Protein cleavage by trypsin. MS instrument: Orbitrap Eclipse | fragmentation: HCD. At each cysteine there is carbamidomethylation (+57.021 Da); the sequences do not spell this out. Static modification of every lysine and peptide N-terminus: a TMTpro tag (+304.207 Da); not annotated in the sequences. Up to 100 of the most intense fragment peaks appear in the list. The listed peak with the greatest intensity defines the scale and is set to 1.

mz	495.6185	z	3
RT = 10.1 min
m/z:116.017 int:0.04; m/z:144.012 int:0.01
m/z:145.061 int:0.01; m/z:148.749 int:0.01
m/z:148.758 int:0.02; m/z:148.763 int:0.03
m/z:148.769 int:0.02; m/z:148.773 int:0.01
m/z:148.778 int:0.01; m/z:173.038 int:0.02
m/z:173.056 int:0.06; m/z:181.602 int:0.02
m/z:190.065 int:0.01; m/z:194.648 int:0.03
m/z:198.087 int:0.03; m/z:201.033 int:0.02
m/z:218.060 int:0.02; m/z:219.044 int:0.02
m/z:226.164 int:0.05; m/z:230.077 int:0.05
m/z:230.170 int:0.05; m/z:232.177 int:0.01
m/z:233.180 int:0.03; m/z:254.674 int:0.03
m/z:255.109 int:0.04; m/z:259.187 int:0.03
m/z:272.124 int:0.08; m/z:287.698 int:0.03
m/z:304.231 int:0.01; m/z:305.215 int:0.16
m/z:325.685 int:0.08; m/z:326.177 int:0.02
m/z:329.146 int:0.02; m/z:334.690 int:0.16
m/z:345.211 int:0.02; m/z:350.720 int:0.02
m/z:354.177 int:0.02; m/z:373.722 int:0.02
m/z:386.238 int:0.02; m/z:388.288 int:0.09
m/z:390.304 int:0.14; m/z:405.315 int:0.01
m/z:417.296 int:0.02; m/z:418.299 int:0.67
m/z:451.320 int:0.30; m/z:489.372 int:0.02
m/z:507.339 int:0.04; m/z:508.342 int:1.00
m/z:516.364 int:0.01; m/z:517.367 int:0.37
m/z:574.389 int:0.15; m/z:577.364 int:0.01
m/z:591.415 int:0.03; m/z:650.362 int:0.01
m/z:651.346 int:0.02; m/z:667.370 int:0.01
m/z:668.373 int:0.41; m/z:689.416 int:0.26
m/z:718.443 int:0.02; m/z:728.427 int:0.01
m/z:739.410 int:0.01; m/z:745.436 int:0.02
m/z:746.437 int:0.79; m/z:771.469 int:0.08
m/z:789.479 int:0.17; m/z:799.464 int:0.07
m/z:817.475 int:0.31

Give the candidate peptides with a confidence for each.
IVGDGACGK (0.99)

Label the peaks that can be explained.
145.061 -> GD-CO internal; 173.056 -> GD internal; 190.065 -> CG-CO internal; 218.060 -> CG internal; 226.164 -> y1++; 230.077 -> GDG internal; 254.674 -> y2++; 272.124 -> VGD internal; 305.215 -> tag ion; 326.177 -> y3-NH3++; 329.146 -> VGDG internal; 334.690 -> y3++; 390.304 -> a1; 418.299 -> b1; 451.320 -> y1; 489.372 -> a2; 508.342 -> y2; 517.367 -> b2; 574.389 -> b3; 650.362 -> y3-H2O; 651.346 -> y3-NH3; 668.373 -> y3; 689.416 -> b4; 718.443 -> a5; 728.427 -> b5-H2O; 739.410 -> y4; 746.437 -> b5; 789.479 -> a6; 799.464 -> b6-H2O; 817.475 -> b6

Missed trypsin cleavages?
No missed sites.

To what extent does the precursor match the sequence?
Against the calculated m/z of 495.6177, the error is +1.5 ppm.

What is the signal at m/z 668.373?
m/z 668.373 is labelled y3, which refers to the last 3 residues (CGK), charge 1+.